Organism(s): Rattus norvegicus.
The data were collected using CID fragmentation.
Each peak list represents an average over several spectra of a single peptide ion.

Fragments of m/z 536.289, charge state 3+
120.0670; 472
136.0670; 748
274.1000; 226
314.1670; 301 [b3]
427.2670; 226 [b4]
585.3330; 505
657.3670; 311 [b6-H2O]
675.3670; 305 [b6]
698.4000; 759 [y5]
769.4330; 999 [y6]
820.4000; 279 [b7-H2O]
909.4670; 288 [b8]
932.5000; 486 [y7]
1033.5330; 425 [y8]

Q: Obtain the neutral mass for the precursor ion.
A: 1605.845 Da, calculated as (m/z − 1.00728) × 3.

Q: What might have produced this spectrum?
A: ALEIFTYALQYFK
Posterior probability: 0.99